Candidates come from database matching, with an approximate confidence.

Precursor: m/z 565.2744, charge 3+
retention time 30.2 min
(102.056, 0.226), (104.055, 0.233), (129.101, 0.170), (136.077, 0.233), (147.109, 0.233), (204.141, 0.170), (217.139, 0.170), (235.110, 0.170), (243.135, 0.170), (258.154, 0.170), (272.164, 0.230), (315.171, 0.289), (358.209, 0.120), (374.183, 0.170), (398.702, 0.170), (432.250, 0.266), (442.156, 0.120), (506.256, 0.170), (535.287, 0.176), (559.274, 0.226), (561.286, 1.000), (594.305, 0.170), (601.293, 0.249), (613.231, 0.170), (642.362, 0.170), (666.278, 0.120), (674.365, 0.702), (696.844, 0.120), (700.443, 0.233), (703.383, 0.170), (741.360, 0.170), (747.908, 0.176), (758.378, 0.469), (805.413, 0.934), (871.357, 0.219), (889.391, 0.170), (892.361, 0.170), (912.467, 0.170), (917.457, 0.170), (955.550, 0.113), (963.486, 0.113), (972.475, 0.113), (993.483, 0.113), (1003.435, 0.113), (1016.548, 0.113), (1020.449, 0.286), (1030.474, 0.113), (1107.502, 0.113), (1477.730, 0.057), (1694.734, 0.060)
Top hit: IKESENGMMIEVEGK
Conf.: 0.99
Modified residues: none; Theoretical neutral mass: 1692.8063 Da; Mass error: -2.9 ppm; Bond coverage: 7 of 14; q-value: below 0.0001
Peaks accounted for:
ion	m/z
y5	561.29
y7	805.41
y6	674.37
b7	758.38
y3-H2O	315.17
b9	1020.45
y4	432.25
Imm-M	104.06
Imm-E	102.06
parent-H2O 3+	559.27
y1-H2O	129.10
internal IE	243.14
b8	889.39
y9	993.48
b9-NH3	1003.44
y10	1107.50

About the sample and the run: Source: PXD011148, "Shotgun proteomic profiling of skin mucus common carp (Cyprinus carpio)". The origin of the sample is Cyprinus carpio. The sample: material: skin mucus; treatment: Ichthyophthirius multifiliis exposure by cohabitation; time: 9 days post-exposure; group: exposed 9 days. Proteins were cut into peptides with trypsin. Analysis was carried out on TripleTOF 5600.